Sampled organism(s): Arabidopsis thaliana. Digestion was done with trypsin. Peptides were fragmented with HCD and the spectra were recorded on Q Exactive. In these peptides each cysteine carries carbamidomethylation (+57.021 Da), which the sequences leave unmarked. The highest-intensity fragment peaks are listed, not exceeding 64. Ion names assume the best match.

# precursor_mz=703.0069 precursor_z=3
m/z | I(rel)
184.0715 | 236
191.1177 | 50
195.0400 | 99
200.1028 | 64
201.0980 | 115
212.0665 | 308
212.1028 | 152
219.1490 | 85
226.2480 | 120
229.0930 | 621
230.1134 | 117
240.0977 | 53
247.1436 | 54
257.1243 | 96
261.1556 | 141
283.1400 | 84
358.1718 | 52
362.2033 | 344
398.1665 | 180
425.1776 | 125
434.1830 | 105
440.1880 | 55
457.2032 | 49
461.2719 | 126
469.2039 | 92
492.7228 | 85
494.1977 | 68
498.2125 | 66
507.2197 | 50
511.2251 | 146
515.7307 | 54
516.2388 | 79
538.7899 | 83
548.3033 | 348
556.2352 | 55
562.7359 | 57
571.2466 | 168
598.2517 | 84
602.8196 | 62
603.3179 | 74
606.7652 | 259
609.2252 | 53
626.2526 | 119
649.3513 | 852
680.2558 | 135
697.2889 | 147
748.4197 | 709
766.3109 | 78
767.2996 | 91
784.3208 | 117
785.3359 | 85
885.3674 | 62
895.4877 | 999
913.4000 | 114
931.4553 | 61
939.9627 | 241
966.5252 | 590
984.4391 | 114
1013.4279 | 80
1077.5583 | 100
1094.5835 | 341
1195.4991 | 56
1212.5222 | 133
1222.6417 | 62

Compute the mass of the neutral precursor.
2105.999 Da, from (m/z − 1.00728) × 3.

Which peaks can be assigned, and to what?
200.10,internal QA
201.10,a2
212.07,b2-NH3
212.10,internal NP
219.15,internal FV-CO
229.09,b2
230.11,internal TQ
247.14,internal FV
257.12,internal QQ
261.16,y2
283.14,internal PNA
358.17,internal TQQ
362.20,y3
398.17,internal PNAD
440.19,b4
461.27,y4
469.20,internal PNADA
494.20,b5-NH3
511.23,b5
538.79,y10-H2O^2
548.30,y5
556.24,internal PNADAS
602.82,y11-H2O^2
603.32,y11-H2O^2 M+1
609.23,b6-NH3
626.25,b6
649.35,y6
697.29,b7
748.42,y7
766.31,b8-H2O
767.30,b8-NH3
784.32,b8
885.37,b9
895.49,y8
931.46,y18-NH3^2
939.96,y18^2
966.53,y9
1013.43,b10
1077.56,y10-NH3
1094.58,y10
1195.50,b12-NH3
1212.52,b12
1222.64,y11

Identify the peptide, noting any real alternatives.
NNPNADASTQQAFVTSVTNK
ID confidence: 0.99
Runners-up: -

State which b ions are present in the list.
b2, b4, b5, b6, b7, b8, b9, b10 and b12.

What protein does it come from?
Inactive GDSL esterase/lipase-like protein 23 (GLL23, Q8W4H8), residues 169 to 188.

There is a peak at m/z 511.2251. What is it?
m/z 511.2251, ion b5, the first 5 residues (NNPNA), charge 1+.

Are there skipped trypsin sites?
None present.